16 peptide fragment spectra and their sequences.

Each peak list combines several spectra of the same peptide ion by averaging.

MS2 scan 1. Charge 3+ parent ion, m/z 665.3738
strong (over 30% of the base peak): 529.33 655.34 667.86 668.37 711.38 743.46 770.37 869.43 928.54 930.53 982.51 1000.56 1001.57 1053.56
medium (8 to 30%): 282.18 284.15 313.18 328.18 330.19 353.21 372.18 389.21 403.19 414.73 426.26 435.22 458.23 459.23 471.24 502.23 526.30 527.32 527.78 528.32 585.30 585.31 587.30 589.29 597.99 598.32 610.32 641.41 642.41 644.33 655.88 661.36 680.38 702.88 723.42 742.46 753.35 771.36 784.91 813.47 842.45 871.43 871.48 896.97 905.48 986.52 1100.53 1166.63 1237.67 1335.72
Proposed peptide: ALQLFSPALAIVDEHLTR (prob. 0.99)
PTMs: none; Formula: C91H148N24O26; Monoisotopic mass: 1993.0997 Da
Interpreted peaks: 526.30 [y4]; 655.34 [y5]; 328.18 [y5^2]; 770.37 [y6]; 869.43 [y7]; 435.22 [y7^2]; 982.51 [y8]; 1053.56 [y9]; 1166.63 [y10]; 1237.67 [y11]; 667.86 [y12^2]; 711.38 [y13^2]; 784.91 [y14^2]; 905.48 [y16^2]; 313.18 [b3]; 426.26 [b4]; 753.35 [y6-NH3]; 896.97 [y16-NH3^2]; 282.18 [int. PAL]; 353.21 [int. PALA]; 389.21 [int. QLF]; 403.19 [int. FSPA]; 668.37 [y12^2 iso1]; 771.36 [y6 iso1]

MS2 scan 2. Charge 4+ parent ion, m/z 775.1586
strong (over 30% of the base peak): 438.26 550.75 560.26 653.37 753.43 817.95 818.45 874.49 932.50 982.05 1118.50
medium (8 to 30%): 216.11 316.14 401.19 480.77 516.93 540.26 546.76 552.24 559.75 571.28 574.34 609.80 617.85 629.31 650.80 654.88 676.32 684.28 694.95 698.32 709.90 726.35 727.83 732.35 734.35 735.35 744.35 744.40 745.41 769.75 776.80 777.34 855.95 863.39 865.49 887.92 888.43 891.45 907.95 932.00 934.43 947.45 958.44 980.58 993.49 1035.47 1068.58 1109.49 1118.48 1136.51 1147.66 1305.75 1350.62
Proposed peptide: DMKPVYEATTVDIESLASPASVNLKPPPK (prob. 0.99)
PTMs: none; Formula: C138H225N33O45S; Monoisotopic mass: 3096.6053 Da
Interpreted peaks: 438.26 [y4]; 1147.66 [y11]; 574.34 [y11^2]; 617.85 [y12^2]; 1305.75 [y13]; 653.37 [y13^2]; 709.90 [y14^2]; 753.43 [y15^2]; 817.95 [y16^2]; 874.49 [y17^2]; 932.00 [y18^2]; 571.28 [b5]; 734.35 [b6]; 863.39 [b7]; 934.43 [b8]; 1035.47 [b9]; 1136.51 [b10]; 1350.62 [b12]; 732.35 [b13^2]; 865.49 [y17-H2O^2]; 1118.50 [b10-H2O]; 559.75 [b10-H2O^2]; 560.26 [b10-NH3^2]; 887.92 [b16-H2O^2]; 888.43 [b16-NH3^2]; 401.19 [int. ESLA]; 818.45 [y16^2 iso1]; 932.50 [y18^2 iso1]

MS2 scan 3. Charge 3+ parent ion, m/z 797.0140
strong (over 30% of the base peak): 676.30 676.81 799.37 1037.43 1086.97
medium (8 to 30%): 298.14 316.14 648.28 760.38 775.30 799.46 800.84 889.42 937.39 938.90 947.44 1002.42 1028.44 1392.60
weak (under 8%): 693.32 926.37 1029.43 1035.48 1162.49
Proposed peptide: DTVAEDSAHATEESGEENLQEK (prob. 0.90)
PTMs: none; Formula: C95H149N27O45; Monoisotopic mass: 2388.0201 Da
Interpreted peaks: 760.38 [y6]; 889.42 [y7]; 1162.49 [y10]; 1392.60 [y12]; 800.84 [y14^2]; 937.39 [y17^2]; 1037.43 [y19^2]; 1086.97 [y20^2]; 316.14 [b3]; 926.37 [b9]; 1028.44 [y19-H2O^2]; 298.14 [b3-H2O]

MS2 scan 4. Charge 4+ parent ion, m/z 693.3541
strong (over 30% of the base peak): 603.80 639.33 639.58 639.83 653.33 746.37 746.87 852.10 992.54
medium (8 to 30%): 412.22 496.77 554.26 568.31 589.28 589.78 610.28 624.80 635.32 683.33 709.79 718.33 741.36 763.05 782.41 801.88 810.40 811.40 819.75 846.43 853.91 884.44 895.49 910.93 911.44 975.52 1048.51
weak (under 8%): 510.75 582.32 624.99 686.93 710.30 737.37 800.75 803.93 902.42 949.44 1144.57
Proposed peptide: DTPGIWTHEQVEAWKPIVDGVHQK (prob. 0.90)
PTMs: none; Formula: C126H188N34O37; Monoisotopic mass: 2769.3875 Da
Interpreted peaks: 412.22 [y3]; 568.31 [y5]; 683.33 [y6]; 782.41 [y7]; 895.49 [y8]; 992.54 [y9]; 496.77 [y9^2]; 763.05 [y19^3]; 800.75 [y20^3]; 819.75 [y21^3]; 852.10 [y22^3]; 639.33 [y22^4]; 975.52 [y9-NH3]; 639.58 [y22^4 iso1]; 639.83 [y22^4 iso2]

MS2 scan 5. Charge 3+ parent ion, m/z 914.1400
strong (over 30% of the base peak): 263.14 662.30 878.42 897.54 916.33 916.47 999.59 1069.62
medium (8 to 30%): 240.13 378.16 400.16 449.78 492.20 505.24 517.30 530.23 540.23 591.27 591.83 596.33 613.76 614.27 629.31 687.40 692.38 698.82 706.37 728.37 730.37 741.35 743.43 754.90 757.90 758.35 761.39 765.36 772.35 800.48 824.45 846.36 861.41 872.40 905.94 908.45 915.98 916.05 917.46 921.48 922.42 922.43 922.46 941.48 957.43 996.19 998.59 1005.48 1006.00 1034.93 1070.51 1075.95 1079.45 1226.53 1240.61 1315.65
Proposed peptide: APANAPGDGVNDFIGFQATPIAVTAGLR (prob. 0.90)
PTMs: none; Formula: C122H190N34O38; Monoisotopic mass: 2739.3980 Da
Interpreted peaks: 517.30 [y5]; 687.40 [y7]; 800.48 [y8]; 897.54 [y9]; 998.59 [y10]; 1069.62 [y11]; 240.13 [b3]; 1079.45 [b12]; 1226.53 [b13]; 692.38 [y14-H2O^2]; 505.24 [b6-NH3]; 908.45 [precursor-NH3^3]; 540.23 [int. PGDGVN]

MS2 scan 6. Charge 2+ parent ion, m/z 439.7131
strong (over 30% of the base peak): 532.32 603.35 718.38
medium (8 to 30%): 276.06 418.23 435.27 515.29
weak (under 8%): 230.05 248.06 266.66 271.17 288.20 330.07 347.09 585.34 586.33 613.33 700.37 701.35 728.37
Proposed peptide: C[Carbamidomethyl]DAPFIR (prob. 0.99)
PTMs: carbamidomethylation on C1; Formula: C38H59N11O11S; Monoisotopic mass: 877.4116 Da
Interpreted peaks: 288.20 [y2]; 435.27 [y3]; 532.32 [y4]; 266.66 [y4^2]; 603.35 [y5]; 718.38 [y6]; 276.06 [b2]; 347.09 [b3]; 271.17 [y2-NH3]; 418.23 [y3-NH3]; 515.29 [y4-NH3]; 586.33 [y5-NH3]; 700.37 [y6-H2O]; 701.35 [y6-NH3]; 248.06 [a2]

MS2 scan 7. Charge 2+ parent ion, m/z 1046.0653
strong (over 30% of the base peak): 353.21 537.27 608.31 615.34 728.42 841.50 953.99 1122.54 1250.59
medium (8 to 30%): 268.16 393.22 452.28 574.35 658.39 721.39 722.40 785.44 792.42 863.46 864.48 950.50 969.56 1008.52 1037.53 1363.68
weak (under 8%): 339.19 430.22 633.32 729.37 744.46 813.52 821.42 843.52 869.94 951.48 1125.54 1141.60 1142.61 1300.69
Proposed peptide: ALPAVYLLQN[Deamidated]GSAAIAGSFAR (prob. 0.98)
PTMs: deamidation on N10; Formula: C95H151N25O28; Monoisotopic mass: 2090.1160 Da
Interpreted peaks: 393.22 [y3]; 537.27 [y5]; 608.31 [y6]; 721.39 [y7]; 792.42 [y8]; 863.46 [y9]; 950.50 [y10]; 1122.54 [y12]; 1250.59 [y13]; 1363.68 [y14]; 869.94 [y17^2]; 953.99 [y19^2]; 353.21 [b4]; 452.28 [b5]; 615.34 [b6]; 728.42 [b7]; 841.50 [b8]; 969.56 [b9]; 1141.60 [b11]; 813.52 [a8]; 1037.53 [precursor-NH3^2]; 268.16 [int. PAV]; 864.48 [y9 iso1]; 1142.61 [b11 iso1]

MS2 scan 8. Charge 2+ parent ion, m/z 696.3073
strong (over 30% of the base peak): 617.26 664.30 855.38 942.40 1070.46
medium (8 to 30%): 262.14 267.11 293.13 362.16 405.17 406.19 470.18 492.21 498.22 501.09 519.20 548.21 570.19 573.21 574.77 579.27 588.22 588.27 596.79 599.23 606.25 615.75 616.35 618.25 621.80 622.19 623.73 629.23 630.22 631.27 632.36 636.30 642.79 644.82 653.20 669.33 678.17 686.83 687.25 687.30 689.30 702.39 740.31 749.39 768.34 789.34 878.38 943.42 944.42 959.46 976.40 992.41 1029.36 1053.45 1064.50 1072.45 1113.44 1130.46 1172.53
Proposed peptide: ASYGASSFQSGSDK (prob. 0.99)
PTMs: none; Formula: C58H86N16O24; Monoisotopic mass: 1390.6001 Da
Interpreted peaks: 262.14 [y2]; 406.19 [y4]; 768.34 [y7]; 855.38 [y8]; 942.40 [y9]; 1070.46 [y11]; 617.26 [y12^2]; 1130.46 [b12]; 498.22 [y10-H2O^2]; 1053.45 [y11-NH3]; 1113.44 [b12-NH3]; 687.30 [precursor-H2O^2]; 943.42 [y9 iso1]

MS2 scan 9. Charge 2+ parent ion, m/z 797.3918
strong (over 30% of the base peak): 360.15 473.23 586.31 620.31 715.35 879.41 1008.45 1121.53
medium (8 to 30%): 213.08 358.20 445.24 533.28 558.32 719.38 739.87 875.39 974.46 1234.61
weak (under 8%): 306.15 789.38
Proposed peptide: DPFLLEC[Carbamidomethyl]VSNIMR (prob. 0.99)
PTMs: carbamidomethylation on C7; Formula: C69H112N18O21S2; Monoisotopic mass: 1592.7691 Da
Interpreted peaks: 306.15 [y2]; 533.28 [y4]; 620.31 [y5]; 719.38 [y6]; 879.41 [y7]; 1008.45 [y8]; 1121.53 [y9]; 1234.61 [y10]; 739.87 [y12^2]; 213.08 [b2]; 360.15 [b3]; 473.23 [b4]; 586.31 [b5]; 715.35 [b6]; 875.39 [b7]; 974.46 [b8]; 445.24 [a4]; 558.32 [a5]; 358.20 [int. PFL]

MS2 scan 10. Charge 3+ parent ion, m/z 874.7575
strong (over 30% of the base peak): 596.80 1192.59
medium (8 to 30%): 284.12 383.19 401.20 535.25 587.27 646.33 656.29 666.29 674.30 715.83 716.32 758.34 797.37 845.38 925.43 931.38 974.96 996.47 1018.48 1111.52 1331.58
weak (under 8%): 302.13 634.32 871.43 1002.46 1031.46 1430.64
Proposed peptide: DVSVWSPVMSGDAVPVAQYVADAMK (prob. 0.90)
PTMs: none; Formula: C116H180N28O37S2; Monoisotopic mass: 2621.2506 Da
Interpreted peaks: 535.25 [y5]; 634.32 [y6]; 797.37 [y7]; 925.43 [y8]; 996.47 [y9]; 1192.59 [y11]; 596.80 [y11^2]; 646.33 [y12^2]; 974.96 [y19^2]; 1018.48 [y20^2]; 1111.52 [y21^2]; 302.13 [b3]; 401.20 [b4]; 587.27 [b5]; 674.30 [b6]; 1331.58 [b13]; 1430.64 [b14]; 284.12 [b3-H2O]; 383.19 [b4-H2O]; 656.29 [b6-H2O]

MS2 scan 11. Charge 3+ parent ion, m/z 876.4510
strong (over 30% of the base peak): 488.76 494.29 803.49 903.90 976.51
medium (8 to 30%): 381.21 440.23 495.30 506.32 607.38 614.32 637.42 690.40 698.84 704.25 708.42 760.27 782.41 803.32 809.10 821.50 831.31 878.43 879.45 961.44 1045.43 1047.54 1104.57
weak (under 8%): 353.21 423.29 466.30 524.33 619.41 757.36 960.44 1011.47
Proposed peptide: [Acetyl]-AAPVLLTIPTMDEEGAPPPAPASPSR (prob. 0.90)
PTMs: acetylation on the N-terminus; Formula: C116H187N29O38S; Monoisotopic mass: 2626.3313 Da
Interpreted peaks: 614.32 [y6]; 782.41 [y8]; 879.45 [y9]; 440.23 [y9^2]; 976.51 [y10]; 488.76 [y10^2]; 1047.54 [y11]; 1104.57 [y12]; 903.90 [y18^2]; 960.44 [y19^2]; 381.21 [b4]; 494.29 [b5]; 607.38 [b6]; 708.42 [b7]; 821.50 [b8]; 690.40 [b7-H2O]; 803.49 [b8-H2O]; 353.21 [a4]; 466.30 [a5]; 423.29 [int. PVLL]; 524.33 [int. PVLLT]; 637.42 [int. PVLLTI]; 495.30 [b5 iso1]

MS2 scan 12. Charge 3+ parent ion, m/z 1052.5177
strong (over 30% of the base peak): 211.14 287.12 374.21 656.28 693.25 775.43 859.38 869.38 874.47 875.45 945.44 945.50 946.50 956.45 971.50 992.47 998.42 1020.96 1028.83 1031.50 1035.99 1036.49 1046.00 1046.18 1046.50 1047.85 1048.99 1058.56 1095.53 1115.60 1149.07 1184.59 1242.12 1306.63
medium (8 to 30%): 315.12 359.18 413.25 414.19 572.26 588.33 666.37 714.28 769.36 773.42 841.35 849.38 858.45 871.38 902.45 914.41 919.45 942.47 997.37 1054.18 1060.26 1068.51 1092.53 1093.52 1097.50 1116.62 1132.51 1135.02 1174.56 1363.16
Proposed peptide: ANTSGIEN[Deamidated]AIISTHC[Carbamidomethyl]QNDLGLATANTLAGAR (prob. 0.95)
PTMs: deamidation on N8 and carbamidomethylation on C15; Formula: C129H215N41O49S; Monoisotopic mass: 3154.5313 Da
Interpreted peaks: 374.21 [y4]; 588.33 [y6]; 773.42 [y8]; 874.47 [y9]; 945.50 [y10]; 1058.56 [y11]; 1115.60 [y12]; 992.47 [y19^2]; 1035.99 [y20^2]; 1092.53 [y21^2]; 1149.07 [y22^2]; 1184.59 [y23^2]; 1242.12 [y24^2]; 1306.63 [y25^2]; 1363.16 [y26^2]; 1028.83 [y30^3]; 859.38 [b9]; 1020.96 [b19^2]; 656.28 [b7-NH3]; 841.35 [b9-H2O]; 1068.51 [b11-NH3]; 1097.50 [b21-NH3^2]; 1132.51 [b22-H2O^2]; 1046.50 [precursor-H2O^3]; 359.18 [int. TSGI]; 946.50 [y10 iso1]; 1036.49 [y20^2 iso1]; 1116.62 [y12 iso1]

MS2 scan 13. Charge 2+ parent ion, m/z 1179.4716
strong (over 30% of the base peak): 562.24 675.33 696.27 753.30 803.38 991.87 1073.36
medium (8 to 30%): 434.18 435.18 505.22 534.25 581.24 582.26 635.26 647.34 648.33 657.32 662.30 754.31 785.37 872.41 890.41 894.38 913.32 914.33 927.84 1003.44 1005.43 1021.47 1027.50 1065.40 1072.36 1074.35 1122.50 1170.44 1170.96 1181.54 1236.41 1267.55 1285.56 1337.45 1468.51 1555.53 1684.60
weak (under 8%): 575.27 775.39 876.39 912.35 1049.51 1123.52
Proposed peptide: DLFEGIQSMTYC[Carbamidomethyl]C[Carbamidomethyl]GN[Deamidated]FGDDK (prob. 0.99)
PTMs: carbamidomethylation on C12, carbamidomethylation on C13 and deamidation on N15; Formula: C99H144N24O37S3; Monoisotopic mass: 2356.9286 Da
Interpreted peaks: 434.18 [y4]; 581.24 [y5]; 696.27 [y6]; 753.30 [y7]; 913.32 [y8]; 1073.36 [y9]; 1236.41 [y10]; 1337.45 [y11]; 1468.51 [y12]; 1555.53 [y13]; 991.87 [y17^2]; 1065.40 [y18^2]; 505.22 [b4]; 562.24 [b5]; 675.33 [b6]; 803.38 [b7]; 890.41 [b8]; 1021.47 [b9]; 1122.50 [b10]; 1285.56 [b11]; 657.32 [b6-H2O]; 785.37 [b7-H2O]; 872.41 [b8-H2O]; 1003.44 [b9-H2O]; 1267.55 [b11-H2O]; 534.25 [a5]; 775.39 [a7]; 1170.44 [precursor-H2O^2]; 1170.96 [precursor-NH3^2]; 582.26 [y5 iso1]; 754.31 [y7 iso1]; 1074.35 [y9 iso1]

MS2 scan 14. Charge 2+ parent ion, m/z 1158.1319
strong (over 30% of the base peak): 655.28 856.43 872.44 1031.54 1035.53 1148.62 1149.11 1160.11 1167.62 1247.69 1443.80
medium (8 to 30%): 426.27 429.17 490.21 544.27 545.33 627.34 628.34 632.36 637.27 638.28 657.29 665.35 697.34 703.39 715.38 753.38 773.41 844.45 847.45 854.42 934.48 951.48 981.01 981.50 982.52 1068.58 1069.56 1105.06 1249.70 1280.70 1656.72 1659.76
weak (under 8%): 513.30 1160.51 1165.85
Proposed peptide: AALVASNSGTPVVITSGSASGSIIR (prob. 0.99)
PTMs: none; Formula: C98H171N29O35; Monoisotopic mass: 2314.2492 Da
Interpreted peaks: 545.33 [y5]; 632.36 [y6]; 703.39 [y7]; 847.45 [y9]; 934.48 [y10]; 1035.53 [y11]; 1148.62 [y12]; 1247.69 [y13]; 1443.80 [y15]; 981.01 [y21^2]; 426.27 [b5]; 513.30 [b6]; 627.34 [b7]; 872.44 [b10]; 1068.58 [b12]; 1167.62 [b13]; 1280.70 [b14]; 773.41 [y8-NH3]; 697.34 [b8-NH3]; 753.38 [b9-H2O]; 854.42 [b10-H2O]; 951.48 [b11-H2O]; 844.45 [a10]; 1149.11 [precursor-H2O^2]; 981.50 [y21^2 iso1]; 1069.56 [b12 iso1]

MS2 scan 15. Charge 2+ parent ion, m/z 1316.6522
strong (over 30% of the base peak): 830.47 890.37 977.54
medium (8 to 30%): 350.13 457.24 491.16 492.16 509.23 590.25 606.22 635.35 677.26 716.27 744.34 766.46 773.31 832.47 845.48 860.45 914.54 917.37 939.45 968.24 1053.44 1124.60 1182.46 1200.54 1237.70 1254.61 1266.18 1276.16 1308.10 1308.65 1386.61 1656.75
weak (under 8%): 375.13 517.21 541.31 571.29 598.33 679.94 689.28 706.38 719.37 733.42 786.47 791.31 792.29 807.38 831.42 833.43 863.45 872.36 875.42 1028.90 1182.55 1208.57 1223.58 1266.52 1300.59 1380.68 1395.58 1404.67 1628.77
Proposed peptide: AC[Carbamidomethyl]C[Carbamidomethyl]VVSGGVYENVLFFPVVQM[Oxidation]LK (prob. 0.99)
PTMs: carbamidomethylation on C2, carbamidomethylation on C3 and oxidation on M21; Formula: C119H186N28O33S3; Monoisotopic mass: 2631.2899 Da
Interpreted peaks: 733.42 [y6]; 830.47 [y7]; 977.54 [y8]; 1124.60 [y9]; 1237.70 [y10]; 491.16 [b4]; 590.25 [b5]; 677.26 [b6]; 791.31 [b8]; 890.37 [b9]; 1053.44 [b10]; 1182.46 [b11]; 1395.58 [b13]; 863.45 [y14-NH3^2]; 716.27 [b7-H2O]; 773.31 [b8-H2O]; 872.36 [b9-H2O]; 1308.10 [precursor-NH3^2]; 571.29 [int. PVVQM[Oxidation]]

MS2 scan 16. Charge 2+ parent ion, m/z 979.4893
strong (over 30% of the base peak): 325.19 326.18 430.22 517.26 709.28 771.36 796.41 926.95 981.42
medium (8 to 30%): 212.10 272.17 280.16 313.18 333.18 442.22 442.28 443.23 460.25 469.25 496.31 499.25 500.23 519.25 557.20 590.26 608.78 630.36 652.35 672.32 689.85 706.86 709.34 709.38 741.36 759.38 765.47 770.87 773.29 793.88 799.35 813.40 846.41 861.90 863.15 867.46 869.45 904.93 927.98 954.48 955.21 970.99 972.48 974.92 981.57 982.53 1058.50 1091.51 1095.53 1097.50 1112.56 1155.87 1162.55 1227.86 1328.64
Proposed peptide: ALQEPIGSASSASELSPNLS (prob. 0.99)
PTMs: none; Formula: C82H136N22O33; Monoisotopic mass: 1956.9640 Da
Interpreted peaks: 333.18 [y3]; 430.22 [y4]; 517.26 [y5]; 630.36 [y6]; 759.38 [y7]; 846.41 [y8]; 1091.51 [y11]; 1162.55 [y12]; 313.18 [b3]; 442.22 [b4]; 652.35 [b6]; 709.38 [b7]; 796.41 [b8]; 867.46 [b9]; 954.48 [b10]; 1112.56 [b12]; 1328.64 [b14]; 499.25 [y5-H2O]; 500.23 [y5-NH3]; 741.36 [y7-H2O]; 1095.53 [b12-NH3]; 970.99 [precursor-NH3^2]; 212.10 [int. PN]; 325.19 [int. PNL]

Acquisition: Sample: Zea mays. The fragments were produced by CID.